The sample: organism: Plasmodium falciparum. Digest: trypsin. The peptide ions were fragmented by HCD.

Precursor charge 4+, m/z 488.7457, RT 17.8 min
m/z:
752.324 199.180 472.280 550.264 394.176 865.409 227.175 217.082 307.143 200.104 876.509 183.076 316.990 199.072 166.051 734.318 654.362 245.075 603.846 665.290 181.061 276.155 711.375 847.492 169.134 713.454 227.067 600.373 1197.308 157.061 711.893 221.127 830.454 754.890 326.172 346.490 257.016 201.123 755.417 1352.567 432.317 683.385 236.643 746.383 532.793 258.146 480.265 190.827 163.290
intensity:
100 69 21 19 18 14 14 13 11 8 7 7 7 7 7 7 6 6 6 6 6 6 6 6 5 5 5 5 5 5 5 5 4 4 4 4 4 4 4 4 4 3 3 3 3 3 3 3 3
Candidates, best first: {"AQDESNTSDKYIKPVEK": "99%"}
Elemental formula: C83H134N22O32; Calculated mass: 1950.9535 Da; Error: +0.1 ppm; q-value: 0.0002; Stretches of unproven order: A1-Q2, D3-E4, S8-K10, P14-V15, E16-K17
Ions assigned:
mz,ion
183.076,b2-NH3
200.104,b2
236.643,y4++
258.146,y2-H2O
276.155,y2
472.280,y4
600.373,y5
603.846,y10++
654.362,y11++
711.375,y12++
713.454,y6
746.383,y13-NH3++
754.890,y13++
876.509,y7